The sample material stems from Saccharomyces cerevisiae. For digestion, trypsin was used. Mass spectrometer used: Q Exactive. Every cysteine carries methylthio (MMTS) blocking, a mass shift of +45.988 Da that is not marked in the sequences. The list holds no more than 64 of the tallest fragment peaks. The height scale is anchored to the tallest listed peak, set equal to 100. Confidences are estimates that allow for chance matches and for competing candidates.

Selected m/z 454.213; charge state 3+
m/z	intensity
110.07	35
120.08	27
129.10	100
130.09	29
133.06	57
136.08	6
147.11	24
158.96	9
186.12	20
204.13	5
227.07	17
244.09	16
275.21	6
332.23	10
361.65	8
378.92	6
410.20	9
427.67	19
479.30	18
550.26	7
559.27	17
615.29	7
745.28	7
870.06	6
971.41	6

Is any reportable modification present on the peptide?
Nope.

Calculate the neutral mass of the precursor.
In daltons, 1359.617, from (m/z − 1.00728) × 3.

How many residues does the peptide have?
11 residues long.

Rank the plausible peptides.
DQDDRDHFGKK
Conf.: high

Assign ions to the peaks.
- 147.11: y1
- 275.21: y2
- 332.23: y3
- 479.30: y4
- 559.27: y9^2
- 244.09: b2
- 745.28: b6
- 129.10: y1-H2O
- 130.09: y1-NH3
- 550.26: y9-H2O^2
- 227.07: b2-NH3
- 186.12: int(GK)
- 110.07: H immonium
- 120.08: F immonium